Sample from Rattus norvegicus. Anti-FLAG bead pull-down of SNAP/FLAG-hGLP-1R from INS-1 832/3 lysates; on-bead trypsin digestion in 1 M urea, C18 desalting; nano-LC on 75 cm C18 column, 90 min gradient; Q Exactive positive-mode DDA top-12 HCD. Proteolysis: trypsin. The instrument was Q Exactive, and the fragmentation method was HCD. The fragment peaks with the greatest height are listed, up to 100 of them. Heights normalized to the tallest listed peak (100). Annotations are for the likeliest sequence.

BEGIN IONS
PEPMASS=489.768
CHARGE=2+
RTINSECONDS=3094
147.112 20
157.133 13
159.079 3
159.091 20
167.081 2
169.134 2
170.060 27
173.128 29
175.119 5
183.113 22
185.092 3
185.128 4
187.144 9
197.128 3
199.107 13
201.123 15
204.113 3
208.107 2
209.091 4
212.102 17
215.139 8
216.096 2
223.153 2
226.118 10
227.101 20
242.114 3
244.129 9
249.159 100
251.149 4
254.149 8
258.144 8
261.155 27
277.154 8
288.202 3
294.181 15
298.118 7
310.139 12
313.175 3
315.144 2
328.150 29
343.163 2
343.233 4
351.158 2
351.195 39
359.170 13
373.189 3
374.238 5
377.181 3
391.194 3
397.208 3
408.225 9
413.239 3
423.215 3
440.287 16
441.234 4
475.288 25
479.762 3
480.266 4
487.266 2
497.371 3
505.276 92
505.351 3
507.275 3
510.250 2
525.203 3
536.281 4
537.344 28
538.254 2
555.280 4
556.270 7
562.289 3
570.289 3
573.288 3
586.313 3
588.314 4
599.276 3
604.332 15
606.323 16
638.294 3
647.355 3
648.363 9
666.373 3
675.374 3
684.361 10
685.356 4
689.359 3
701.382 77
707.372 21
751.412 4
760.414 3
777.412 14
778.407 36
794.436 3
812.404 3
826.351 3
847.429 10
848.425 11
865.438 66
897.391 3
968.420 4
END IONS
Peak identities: y1 (147.112), y2 (294.181), y3 (408.225), y4 (505.276), y5 (606.323), y6 (707.372), y7 (778.407), y8 (865.438), b2 (201.123), b7 (685.356), y2-NH3 (277.154), y3-NH3 (391.194), y4-H2O (487.266), y5-H2O (588.314), y6-H2O (689.359), y8-H2O (847.429), b2-H2O (183.113), b3-H2O (254.149), a2 (173.128), int(PNF) (359.170)
Best hit: ISATTPNFK (high, 99%)
PTMs: none
Molecular formula: C44H71N11O14
Calculated mass: 977.5182 Da
Share of listed intensity explained: 35%
Cleavages seen: 8 of 8
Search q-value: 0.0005
Protein match: Nucleolar and spindle associated protein 1 (Nusap1, D4AAK2)
Residues: 181-189
Neutral mass: 977.521 Da